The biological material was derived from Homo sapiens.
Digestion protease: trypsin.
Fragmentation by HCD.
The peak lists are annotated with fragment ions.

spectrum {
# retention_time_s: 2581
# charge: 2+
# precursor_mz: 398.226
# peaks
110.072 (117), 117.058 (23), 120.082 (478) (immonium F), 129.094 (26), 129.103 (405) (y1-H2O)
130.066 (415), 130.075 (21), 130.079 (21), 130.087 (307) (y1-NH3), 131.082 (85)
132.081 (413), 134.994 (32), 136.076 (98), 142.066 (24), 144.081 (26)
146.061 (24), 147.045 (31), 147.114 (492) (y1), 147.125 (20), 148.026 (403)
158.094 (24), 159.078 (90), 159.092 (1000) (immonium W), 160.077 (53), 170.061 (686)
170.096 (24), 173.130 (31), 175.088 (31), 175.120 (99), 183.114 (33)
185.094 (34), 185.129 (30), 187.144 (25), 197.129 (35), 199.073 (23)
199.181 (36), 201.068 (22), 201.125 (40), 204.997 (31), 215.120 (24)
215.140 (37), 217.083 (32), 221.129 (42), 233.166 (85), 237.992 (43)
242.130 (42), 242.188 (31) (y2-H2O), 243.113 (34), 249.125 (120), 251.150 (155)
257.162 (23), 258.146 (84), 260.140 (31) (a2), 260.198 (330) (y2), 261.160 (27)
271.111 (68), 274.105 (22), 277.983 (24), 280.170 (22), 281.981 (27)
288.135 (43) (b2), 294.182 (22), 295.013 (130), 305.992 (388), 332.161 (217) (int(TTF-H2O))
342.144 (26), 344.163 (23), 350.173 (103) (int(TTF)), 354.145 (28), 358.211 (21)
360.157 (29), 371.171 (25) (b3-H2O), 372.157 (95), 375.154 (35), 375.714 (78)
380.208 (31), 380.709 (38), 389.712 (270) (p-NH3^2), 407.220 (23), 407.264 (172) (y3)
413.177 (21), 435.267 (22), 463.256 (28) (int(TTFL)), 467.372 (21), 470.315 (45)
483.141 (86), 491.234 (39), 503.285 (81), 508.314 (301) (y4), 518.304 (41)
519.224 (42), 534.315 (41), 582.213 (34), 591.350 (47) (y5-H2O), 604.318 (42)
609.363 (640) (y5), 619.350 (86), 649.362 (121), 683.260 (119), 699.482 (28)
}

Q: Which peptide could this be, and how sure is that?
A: {"WTTFLK": 0.99}

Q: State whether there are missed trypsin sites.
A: Zero.

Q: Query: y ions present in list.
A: y1, y2, y3, y4 and y5.

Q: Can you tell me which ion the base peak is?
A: The signal at m/z 159.092 corresponds to immonium W, namely the immonium ion of tryptophan.

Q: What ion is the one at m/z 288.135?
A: It is b2 at m/z 288.135: the first 2 residues (WT), charge 1+.